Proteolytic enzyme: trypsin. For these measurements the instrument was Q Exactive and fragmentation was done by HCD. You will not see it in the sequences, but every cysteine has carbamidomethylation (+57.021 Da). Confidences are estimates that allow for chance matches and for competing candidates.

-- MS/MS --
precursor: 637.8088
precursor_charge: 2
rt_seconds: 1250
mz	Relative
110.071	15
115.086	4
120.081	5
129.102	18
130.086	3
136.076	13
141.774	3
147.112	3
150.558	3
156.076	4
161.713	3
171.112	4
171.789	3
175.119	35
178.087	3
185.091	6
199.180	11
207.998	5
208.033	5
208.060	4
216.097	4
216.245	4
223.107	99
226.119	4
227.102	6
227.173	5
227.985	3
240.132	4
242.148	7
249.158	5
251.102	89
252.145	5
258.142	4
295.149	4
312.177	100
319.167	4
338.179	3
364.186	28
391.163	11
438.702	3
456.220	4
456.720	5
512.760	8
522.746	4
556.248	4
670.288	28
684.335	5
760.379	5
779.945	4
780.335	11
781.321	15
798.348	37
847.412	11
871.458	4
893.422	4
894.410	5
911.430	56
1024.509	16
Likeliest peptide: SYILQNEDHR (prob. 99%)
Mods: none
Formula: C54H83N17O19
Monoisotopic mass: 1273.6051 Da
Precursor error: -1.6 ppm
Explained intensity: 79%
Backbone bonds with an ion: 7 of 9
Observed mass: 1273.603 Da
Fragment ions: y1 +R 175.119 | y2 +H 312.177 | y4 +ED 556.248 | y5 +N 670.288 | y6 +Q 798.348 | y7 +L 911.430 | y7^2 456.220 | y8 +I 1024.509 | y8^2 512.760 | b2 +SY 251.102 | b3 +I 364.186 | y2-17 295.149 | y6-18 780.335 | y6-17 781.321 | y6-17^2 391.163 | y7-18 893.422 | y7-17 894.410 | a2 223.107 | int(IL-28) 199.180 | int(IL) 227.173 | int(LQ) 242.148 | imm. H 110.071 | imm. Y 136.076 | y7^2 iso1 456.720